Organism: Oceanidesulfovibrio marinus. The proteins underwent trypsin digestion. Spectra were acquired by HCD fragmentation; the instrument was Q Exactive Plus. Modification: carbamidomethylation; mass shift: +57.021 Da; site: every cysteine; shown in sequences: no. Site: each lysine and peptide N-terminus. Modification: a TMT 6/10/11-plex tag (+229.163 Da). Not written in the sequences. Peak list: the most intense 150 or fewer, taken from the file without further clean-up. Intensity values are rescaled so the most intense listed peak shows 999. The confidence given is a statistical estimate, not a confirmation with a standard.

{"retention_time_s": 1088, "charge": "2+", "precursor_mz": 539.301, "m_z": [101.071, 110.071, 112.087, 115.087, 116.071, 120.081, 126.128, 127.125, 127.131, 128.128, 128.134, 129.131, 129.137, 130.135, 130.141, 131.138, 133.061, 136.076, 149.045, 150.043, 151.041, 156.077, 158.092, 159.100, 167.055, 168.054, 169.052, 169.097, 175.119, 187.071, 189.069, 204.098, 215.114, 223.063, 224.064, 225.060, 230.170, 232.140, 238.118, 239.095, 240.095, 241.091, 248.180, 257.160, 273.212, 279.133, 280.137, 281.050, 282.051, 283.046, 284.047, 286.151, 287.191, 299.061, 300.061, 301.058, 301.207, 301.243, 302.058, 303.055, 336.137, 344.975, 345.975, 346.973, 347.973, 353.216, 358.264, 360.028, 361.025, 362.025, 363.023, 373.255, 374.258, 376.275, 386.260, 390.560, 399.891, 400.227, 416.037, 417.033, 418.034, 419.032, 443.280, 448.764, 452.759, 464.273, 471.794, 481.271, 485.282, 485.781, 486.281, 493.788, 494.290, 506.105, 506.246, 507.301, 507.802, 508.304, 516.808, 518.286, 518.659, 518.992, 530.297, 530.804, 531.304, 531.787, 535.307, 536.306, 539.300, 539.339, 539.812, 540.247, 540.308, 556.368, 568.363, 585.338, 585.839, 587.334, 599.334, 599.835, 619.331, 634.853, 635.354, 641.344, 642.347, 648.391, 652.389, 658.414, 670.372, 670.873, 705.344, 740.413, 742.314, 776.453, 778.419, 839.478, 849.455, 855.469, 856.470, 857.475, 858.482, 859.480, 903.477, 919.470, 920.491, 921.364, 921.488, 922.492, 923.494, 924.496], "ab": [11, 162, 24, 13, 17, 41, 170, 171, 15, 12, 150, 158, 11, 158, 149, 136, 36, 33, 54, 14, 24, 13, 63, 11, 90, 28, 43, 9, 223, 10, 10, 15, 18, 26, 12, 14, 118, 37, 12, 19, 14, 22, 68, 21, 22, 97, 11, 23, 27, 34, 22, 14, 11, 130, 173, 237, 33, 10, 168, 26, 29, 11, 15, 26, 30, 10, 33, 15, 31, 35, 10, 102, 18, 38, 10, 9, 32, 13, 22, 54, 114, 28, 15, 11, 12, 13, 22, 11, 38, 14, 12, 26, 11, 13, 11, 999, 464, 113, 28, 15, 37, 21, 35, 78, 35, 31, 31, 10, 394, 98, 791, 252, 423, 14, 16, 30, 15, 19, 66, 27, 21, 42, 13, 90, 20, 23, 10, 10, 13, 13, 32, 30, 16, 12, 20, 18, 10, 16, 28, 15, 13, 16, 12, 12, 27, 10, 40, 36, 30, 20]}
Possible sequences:
1) GVGM[Oxidation]DVVR (confidence 90%)
Modifications: oxidation on M4; Elemental formula: C42[13C]4H81N12[15N]O14S; Bonds covered: 5 of 7; Neutral mass: 1076.587 Da
Assignments:
y1: 175.12
y3: 373.26
b1: 287.19
b2: 386.26
b3: 443.28
b5: 705.34
b7: 903.48
y1-NH3: 158.09
y2-NH3: 257.16
b5-CH4SO: 641.34
b6-CH4SO: 740.41
b7-CH4SO: 839.48
a2: 358.26
prec-CH4SO++: 507.30
prec-H2O++: 530.30
prec++: 539.30
immonium R-NH3: 112.09
tag ion: 230.17
tag reporter: 126.13
tag reporter: 127.13
tag reporter: 127.13
tag reporter: 128.13
tag reporter: 128.13
tag reporter: 129.13
tag reporter: 129.14
tag reporter: 130.14
tag reporter: 130.14
tag reporter: 131.14
y3 13C: 374.26
prec-CH4SO++ 13C: 507.80
prec-CH4SO++ 13C2: 508.30
b5-CH4SO 13C: 642.35
Likely interfering peptide: AYAIQAGR [z=2] - y2 232.14, b2 464.27, b3 535.31, b4 648.39, b5 776.45, y7 778.42